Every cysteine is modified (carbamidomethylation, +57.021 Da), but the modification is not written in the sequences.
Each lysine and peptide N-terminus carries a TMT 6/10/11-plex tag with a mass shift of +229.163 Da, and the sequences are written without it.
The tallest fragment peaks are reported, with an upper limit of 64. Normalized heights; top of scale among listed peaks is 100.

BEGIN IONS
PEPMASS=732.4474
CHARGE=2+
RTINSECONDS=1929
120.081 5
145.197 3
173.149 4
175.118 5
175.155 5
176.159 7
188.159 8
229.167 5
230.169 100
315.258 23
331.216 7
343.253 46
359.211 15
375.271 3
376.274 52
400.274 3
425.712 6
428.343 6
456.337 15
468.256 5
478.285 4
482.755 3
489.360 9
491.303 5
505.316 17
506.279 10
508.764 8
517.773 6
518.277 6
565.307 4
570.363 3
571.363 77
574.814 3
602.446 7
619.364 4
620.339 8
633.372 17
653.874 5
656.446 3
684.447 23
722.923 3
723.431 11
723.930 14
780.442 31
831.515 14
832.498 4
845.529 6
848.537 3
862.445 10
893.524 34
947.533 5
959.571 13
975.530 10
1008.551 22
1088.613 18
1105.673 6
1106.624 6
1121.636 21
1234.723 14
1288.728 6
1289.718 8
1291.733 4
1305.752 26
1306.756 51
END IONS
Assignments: 376.274 y1 +K; 505.316 y2 +E; 633.372 y3 +Q; 780.442 y4 +F; 893.524 y5 +I; 1008.551 y6 +D; 1121.636 y7 +I; 343.253 b1 +L; 456.337 b2 +I; 571.363 b3 +D; 684.447 b4 +I; 831.515 b5 +F; 959.571 b6 +Q; 1088.613 b7 +E; 315.258 a1; 428.343 a2; 723.930 precursor-NH3++; 120.081 immonium F; 230.169 intact tag
Top hit: LIDIFQEK
Reliability: very strong, 99%
Modifications: only the fixed ones | Monoisotopic mass: 1462.8801 Da | Bond coverage: 7 of 7 | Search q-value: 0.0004 | Organism: Gallus gallus | Observed mass: 1462.880 Da

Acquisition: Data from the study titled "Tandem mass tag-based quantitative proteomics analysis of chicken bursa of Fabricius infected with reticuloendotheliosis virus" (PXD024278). Organism(s): Gallus gallus. Recorded for this sample: strain: specific-pathogen-free chicken; material: bursa of Fabricius; fraction: 5. Cleavage enzyme: trypsin. Tandem mass spectra were obtained on Q Exactive Plus by means of HCD fragmentation.